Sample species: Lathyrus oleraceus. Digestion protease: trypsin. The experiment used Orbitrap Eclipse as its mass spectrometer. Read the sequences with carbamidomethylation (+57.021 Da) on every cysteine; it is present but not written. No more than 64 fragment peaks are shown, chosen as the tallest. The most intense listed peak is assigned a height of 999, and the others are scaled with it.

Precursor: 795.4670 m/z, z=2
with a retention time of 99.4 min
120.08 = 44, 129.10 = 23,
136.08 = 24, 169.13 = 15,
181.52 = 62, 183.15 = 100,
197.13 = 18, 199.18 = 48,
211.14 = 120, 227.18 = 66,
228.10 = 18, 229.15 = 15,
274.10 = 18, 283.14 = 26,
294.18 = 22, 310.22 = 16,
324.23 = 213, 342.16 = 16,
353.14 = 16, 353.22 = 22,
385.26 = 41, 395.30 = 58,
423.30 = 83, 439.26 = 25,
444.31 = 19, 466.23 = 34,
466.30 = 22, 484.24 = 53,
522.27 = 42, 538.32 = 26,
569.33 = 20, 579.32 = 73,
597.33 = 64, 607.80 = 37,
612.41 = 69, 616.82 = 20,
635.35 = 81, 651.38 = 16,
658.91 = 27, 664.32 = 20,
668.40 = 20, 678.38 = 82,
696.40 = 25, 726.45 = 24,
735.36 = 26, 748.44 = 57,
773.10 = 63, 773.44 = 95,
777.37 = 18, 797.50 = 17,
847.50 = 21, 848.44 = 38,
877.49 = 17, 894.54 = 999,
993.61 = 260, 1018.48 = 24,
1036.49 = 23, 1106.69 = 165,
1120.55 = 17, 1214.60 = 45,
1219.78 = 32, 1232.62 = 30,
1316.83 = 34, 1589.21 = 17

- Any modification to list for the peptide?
  Yes, as follows: deamidation on N1.

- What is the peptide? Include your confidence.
  N[+0.9840]GTPLLVPANPAALLK, 98%

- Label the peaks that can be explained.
  - 129.10: y1-H2O+
- 169.13: internal VP-CO
- 183.15: internal PL-CO
- 197.13: internal VP
- 199.18: internal LL-CO
- 211.14: internal PL
- 227.18: internal LL
- 274.10: b3+
- 283.14: internal PAN
- 324.23: internal PLL
- 353.14: b4-H2O+
- 353.22: internal PAAL
- 423.30: internal PLLV
- 439.26: y9-NH3++
- 444.31: y4+
- 466.23: b5-H2O+
- 466.30: internal PAALL
- 484.24: b5+
- 522.27: internal PANPAA
- 569.33: a6+
- 579.32: b6-H2O+
- 597.33: b6+
- 612.41: y6+
- 658.91: y13++
- 668.40: a7+
- 678.38: b7-H2O+
- 696.40: b7+
- 726.45: y7+
- 797.50: y8+
- 894.54: y9+
- 993.61: y10+
- 1106.69: y11+
- 1219.78: y12+
- 1316.83: y13+

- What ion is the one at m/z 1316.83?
  The identity of the m/z 1316.83 peak is y13+: the last 13 residues (PLLVPANPAALLK), charge 1+.

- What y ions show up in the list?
  y4, y6, y7, y8, y9, y10, y11, y12 and y13.